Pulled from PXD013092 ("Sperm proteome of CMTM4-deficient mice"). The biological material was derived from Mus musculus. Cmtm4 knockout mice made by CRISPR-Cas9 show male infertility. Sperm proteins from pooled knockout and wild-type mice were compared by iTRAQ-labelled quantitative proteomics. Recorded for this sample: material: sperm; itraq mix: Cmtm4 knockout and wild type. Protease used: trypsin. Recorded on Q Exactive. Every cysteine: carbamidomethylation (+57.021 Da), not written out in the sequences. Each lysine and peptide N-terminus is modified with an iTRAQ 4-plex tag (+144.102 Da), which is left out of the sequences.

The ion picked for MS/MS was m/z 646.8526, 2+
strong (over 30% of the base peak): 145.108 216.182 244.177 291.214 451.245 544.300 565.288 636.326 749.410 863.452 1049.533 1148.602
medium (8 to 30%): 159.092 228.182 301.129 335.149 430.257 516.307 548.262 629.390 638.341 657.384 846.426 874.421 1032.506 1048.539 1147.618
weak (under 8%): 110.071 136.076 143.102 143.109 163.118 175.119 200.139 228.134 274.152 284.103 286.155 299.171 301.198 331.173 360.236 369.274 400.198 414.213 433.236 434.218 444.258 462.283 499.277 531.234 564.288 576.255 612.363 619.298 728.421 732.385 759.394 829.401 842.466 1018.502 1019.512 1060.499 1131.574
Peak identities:
291.214  y1 +K
451.245  y2 +C
565.288  y3 +N
636.326  y4 +A
749.410  y5 +L
863.452  y6 +N
1049.533  y7 +W
244.177  b1 +V
430.257  b2 +W
544.300  b3 +N
657.384  b4 +L
728.421  b5 +A
842.466  b6 +N
433.236  y2-H2O
434.218  y2-NH3
548.262  y3-NH3
619.298  y4-NH3
732.385  y5-NH3
846.426  y6-NH3
1032.506  y7-NH3
216.182  a1
516.307  a3
629.390  a4
638.341  p-NH3^2+
200.139  int(NL-CO)
228.134  int(NL)
299.171  int(NLA)
301.129  int(WN)
414.213  int(WNL)
159.092  Imm-W
145.108  whole tag
Proposed sequence: VWNLANCK, 99%
Modified residues: only the fixed ones
Explained intensity: 78%
Cleavages seen: 7 of 7
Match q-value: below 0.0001
Organism: Mus musculus
Stretches of unproven order: none